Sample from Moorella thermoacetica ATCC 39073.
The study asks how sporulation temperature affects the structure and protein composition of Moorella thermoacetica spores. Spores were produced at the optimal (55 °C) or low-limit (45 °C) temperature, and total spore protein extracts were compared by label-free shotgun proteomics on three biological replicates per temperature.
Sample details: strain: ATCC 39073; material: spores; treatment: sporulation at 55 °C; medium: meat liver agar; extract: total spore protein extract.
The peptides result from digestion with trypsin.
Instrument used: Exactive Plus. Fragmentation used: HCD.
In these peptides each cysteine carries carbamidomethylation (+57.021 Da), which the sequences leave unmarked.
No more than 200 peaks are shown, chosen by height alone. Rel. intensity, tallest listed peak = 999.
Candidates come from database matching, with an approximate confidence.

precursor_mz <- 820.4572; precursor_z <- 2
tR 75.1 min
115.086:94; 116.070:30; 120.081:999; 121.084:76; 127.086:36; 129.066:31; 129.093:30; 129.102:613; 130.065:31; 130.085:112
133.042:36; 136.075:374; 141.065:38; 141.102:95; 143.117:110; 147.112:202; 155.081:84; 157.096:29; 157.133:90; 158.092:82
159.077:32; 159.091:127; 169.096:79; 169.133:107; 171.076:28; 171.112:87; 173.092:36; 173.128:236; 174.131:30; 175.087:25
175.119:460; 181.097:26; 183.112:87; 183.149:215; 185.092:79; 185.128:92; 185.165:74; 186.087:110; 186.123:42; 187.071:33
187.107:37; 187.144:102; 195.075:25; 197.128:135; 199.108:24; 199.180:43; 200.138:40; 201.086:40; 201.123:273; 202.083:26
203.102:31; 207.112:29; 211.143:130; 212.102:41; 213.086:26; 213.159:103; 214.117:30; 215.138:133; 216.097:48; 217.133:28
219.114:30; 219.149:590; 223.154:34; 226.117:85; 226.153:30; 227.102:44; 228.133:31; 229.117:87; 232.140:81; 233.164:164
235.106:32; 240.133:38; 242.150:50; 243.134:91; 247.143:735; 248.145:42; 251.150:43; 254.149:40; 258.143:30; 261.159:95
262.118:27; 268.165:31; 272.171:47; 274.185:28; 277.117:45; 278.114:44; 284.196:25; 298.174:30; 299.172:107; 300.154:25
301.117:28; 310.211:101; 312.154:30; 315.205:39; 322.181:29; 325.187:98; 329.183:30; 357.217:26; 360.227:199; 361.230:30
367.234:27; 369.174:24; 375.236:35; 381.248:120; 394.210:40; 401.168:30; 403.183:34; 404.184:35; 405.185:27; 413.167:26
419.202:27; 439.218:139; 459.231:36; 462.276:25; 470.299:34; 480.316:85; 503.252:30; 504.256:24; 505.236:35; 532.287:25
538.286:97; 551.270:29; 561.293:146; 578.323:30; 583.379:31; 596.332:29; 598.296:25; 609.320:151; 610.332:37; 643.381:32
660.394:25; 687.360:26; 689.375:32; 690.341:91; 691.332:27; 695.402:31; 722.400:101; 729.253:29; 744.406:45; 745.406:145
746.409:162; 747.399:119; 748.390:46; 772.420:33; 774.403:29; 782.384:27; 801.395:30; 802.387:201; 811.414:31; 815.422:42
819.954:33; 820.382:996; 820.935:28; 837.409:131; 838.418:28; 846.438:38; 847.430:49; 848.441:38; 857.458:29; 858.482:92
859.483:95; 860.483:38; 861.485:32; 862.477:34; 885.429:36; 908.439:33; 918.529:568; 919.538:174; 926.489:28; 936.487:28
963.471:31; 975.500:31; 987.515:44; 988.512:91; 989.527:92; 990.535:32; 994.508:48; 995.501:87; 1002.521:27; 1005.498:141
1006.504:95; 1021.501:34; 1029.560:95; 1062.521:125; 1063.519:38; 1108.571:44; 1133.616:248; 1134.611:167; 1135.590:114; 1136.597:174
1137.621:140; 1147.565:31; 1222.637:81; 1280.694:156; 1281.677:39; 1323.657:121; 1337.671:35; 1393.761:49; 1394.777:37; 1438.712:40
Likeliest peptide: FVLFSQPVLAVYEK
P(correct): 99%
Molecular formula: C81H122N16O20
Calculated monoisotopic mass: 1638.9021 Da
Mass error: -1.4 ppm
Intensity explained: 36%
Bond coverage: 9 of 13
Neutral mass: 1638.900 Da
Order not fixed by the main ion series: F1-V2, S5-Q6, P7-V8, Y12-E13
Ion assignments: 120.081 (Imm-F) | 121.084 (Imm-F isotope) | 129.102 (y1-H2O) | 130.085 (y1-NH3) | 136.075 (Imm-Y) | 147.112 (y1) | 219.149 (a2) | 247.143 (b2) | 248.145 (b2 isotope) | 258.143 (y2-H2O) | 284.196 (internal-VLA) | 310.211 (internal-PVL) | 325.187 (internal-QPV) | 360.227 (b3) | 361.230 (b3 isotope) | 381.248 (internal-PVLA) | 439.218 (y3) | 480.316 (internal-PVLAV) | 538.286 (y4) | 609.320 (y5) | 643.381 (internal-PVLAVY) | 722.400 (y6) | 918.529 (y8) | 919.538 (y8 isotope) | 1029.560 (y9-NH3) | 1133.616 (y10) | 1134.611 (y10 isotope) | 1280.694 (y11) | 1393.761 (y12)